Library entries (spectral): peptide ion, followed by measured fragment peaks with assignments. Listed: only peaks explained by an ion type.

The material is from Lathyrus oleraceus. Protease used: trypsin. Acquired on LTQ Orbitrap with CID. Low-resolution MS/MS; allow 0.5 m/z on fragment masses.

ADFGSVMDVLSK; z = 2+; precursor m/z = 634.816
Masse 234.1, Int. 13 [y(2)]
Masse 347.3, Int. 16 [y(3)]
Masse 446.4, Int. 15 [y(4)]
Masse 478.2, Int. 52 [b(5)]
Masse 541.7, Int. 96 [y(10)++]
Masse 561.3, Int. 39 [y(5)]
Masse 577.3, Int. 37 [b(6)]
Masse 625.9, Int. 51 [p-H2O++]
Masse 692.3, Int. 100 [y(6)]
Masse 693.5, Int. 13 [y(6) iso1]
Masse 708.3, Int. 19 [b(7)]
Masse 791.4, Int. 55 [y(7)]
Masse 878.5, Int. 41 [y(8)]
Masse 922.2, Int. 15 [b(9)]
Masse 935.4, Int. 40 [y(9)]
Masse 1017.4, Int. 23 [b(10)-H2O]
Masse 1035.5, Int. 21 [b(10)]
Conf.: 0.99

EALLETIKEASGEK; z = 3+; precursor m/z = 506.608
Masse 296.2, Int. 2 [b(3)-H2O]
Masse 333.2, Int. 4 [y(3)]
Masse 374.7, Int. 5 [y(7)++]
Masse 409.1, Int. 15 [b(4)-H2O]
Masse 410.2, Int. 1 [b(4)-H2O iso1]
Masse 420.2, Int. 8 [y(4)]
Masse 431.4, Int. 2 [y(8)++]
Masse 440.0, Int. 11 [y(12)+++]
Masse 440.8, Int. 3 [b(8)-H2O++]
Masse 481.9, Int. 23 [y(9)++]
Masse 491.3, Int. 3 [y(5)]
Masse 537.4, Int. 8 [y(10)-H2O++]
Masse 540.9, Int. 10 [b(10)-H2O++]
Masse 546.4, Int. 100 [y(10)++]
Masse 584.5, Int. 9 [b(11)-H2O++]
Masse 603.0, Int. 26 [y(11)++]
Masse 620.3, Int. 4 [y(6)]
Masse 659.5, Int. 5 [y(12)++]
Masse 1009.5, Int. 2 [b(9)-H2O]
Conf.: 0.99

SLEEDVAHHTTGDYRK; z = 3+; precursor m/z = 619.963
Masse 201.2, Int. 7 [b(2)]
Masse 420.9, Int. 6 [y(7)++]
Masse 466.4, Int. 49 [y(3)]
Masse 467.4, Int. 10 [y(3) iso1]
Masse 489.5, Int. 6 [y(8)++]
Masse 553.5, Int. 15 [y(14)+++]
Masse 558.0, Int. 10 [y(9)++]
Masse 560.3, Int. 10 [b(10)++]
Masse 563.1, Int. 7 [y(4)-H2O]
Masse 571.5, Int. 22 [b(15)+++]
Masse 574.4, Int. 6 [b(5)]
Masse 593.6, Int. 23 [y(10)++]
Masse 601.9, Int. 15 [b(11)-H2O++]
Masse 611.1, Int. 20 [b(11)++]
Masse 634.1, Int. 6 [y(11)-H2O++]
Masse 643.1, Int. 19 [y(11)++]
Masse 688.0, Int. 26 [b(13)-H2O++]
Masse 697.0, Int. 86 [b(13)++]
Masse 700.6, Int. 34 [y(12)++]
Masse 739.5, Int. 7 [y(6)]
Masse 764.9, Int. 38 [y(13)++]
Masse 829.4, Int. 100 [y(14)++]
Masse 856.6, Int. 12 [b(15)++]
Conf.: 0.99

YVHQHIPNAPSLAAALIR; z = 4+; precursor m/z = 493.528
Masse 175.1, Int. 3 [y(1)]
Masse 236.7, Int. 3 [y(4)++]
Masse 272.3, Int. 11 [y(5)++]
Masse 288.2, Int. 29 [y(2)]
Masse 307.8, Int. 10 [y(6)++]
Masse 401.3, Int. 53 [y(3)]
Masse 402.3, Int. 8 [y(3) iso1]
Masse 447.4, Int. 10 [y(9)-H2O++ or b(12)-H2O+++]
Masse 472.4, Int. 57 [y(4)]
Masse 473.4, Int. 10 [y(4) iso1]
Masse 477.1, Int. 60 [b(13)+++]
Masse 500.8, Int. 23 [b(14)+++]
Masse 524.5, Int. 77 [b(15)+++]
Masse 543.4, Int. 40 [y(5)]
Masse 544.5, Int. 8 [y(5) iso1]
Masse 562.2, Int. 40 [b(16)+++]
Masse 623.0, Int. 18 [b(11)++]
Masse 670.6, Int. 20 [b(12)-H2O++]
Masse 679.6, Int. 100 [b(12)++]
Masse 706.2, Int. 8 [b(13)-H2O++]
Masse 715.1, Int. 89 [b(13)++]
Masse 750.4, Int. 27 [b(14)++ or a(6)]
Masse 778.4, Int. 2 [b(6)]
Masse 786.2, Int. 38 [b(15)++]
Masse 842.7, Int. 3 [b(16)++]
Conf.: 0.99